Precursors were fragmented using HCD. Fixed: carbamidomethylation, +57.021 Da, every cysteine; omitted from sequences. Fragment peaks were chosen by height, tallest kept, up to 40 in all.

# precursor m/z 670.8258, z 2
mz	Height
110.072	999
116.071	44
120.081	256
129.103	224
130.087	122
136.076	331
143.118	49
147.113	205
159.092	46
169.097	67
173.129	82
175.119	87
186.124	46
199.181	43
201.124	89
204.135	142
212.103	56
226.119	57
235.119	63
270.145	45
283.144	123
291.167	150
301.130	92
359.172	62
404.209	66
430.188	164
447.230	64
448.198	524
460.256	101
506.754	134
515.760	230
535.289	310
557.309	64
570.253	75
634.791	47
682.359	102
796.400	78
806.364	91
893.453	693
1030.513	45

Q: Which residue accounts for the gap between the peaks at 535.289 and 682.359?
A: The difference is 147.070, which corresponds to phenylalanine (F), residue mass 147.068.

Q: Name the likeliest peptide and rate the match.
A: FYHPNFPFSGK
Probability correct: 0.99

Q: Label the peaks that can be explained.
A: 110.072 [imm H]; 120.081 [imm F]; 129.103 [y1-H2O+]; 130.087 [y1-NH3+]; 136.076 [imm Y]; 147.113 [y1+]; 186.124 [y2-H2O+]; 204.135 [y2+]; 212.103 [int PN]; 235.119 [int HP]; 283.144 [a2+]; 291.167 [y3+]; 301.130 [int YH]; 359.172 [int PNF]; 430.188 [b3-H2O+]; 447.230 [y8++]; 448.198 [b3+]; 506.754 [y9-H2O++]; 515.760 [y9++]; 535.289 [y5+]; 682.359 [y6+]; 796.400 [y7+]; 806.364 [b6+]; 893.453 [y8+]; 1030.513 [y9+]